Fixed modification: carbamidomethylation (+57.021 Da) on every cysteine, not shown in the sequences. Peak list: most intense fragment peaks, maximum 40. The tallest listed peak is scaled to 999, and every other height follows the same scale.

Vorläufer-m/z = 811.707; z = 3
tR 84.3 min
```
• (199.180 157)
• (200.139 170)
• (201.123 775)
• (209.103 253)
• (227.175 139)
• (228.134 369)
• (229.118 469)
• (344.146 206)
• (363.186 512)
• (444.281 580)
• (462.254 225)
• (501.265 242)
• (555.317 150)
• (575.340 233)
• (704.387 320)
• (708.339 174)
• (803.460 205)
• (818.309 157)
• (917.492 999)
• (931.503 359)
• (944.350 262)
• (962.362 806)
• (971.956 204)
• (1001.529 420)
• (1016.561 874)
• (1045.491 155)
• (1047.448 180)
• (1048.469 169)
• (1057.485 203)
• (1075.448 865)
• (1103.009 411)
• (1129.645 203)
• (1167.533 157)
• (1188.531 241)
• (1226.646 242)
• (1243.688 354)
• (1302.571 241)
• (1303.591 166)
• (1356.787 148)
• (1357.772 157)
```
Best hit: VEDFDW[+31.9898]DRPFYPGFWPSLK, very low
Precursor neutral mass: 2432.099 Da
Peak identities: {"a2": 201.123, "b2": 229.118, "b3": 344.146, "y4": 444.281, "y8": 931.503, "y15(2+)": 971.956, "y16(2+)": 1045.491, "y17(2+)": 1103.009, "y18(2+)": 1167.533}

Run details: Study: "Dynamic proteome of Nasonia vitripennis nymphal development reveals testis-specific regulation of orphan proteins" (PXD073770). The specimen is from Nasonia vitripennis. The digest was prepared with trypsin. Spectra from Q Exactive HF.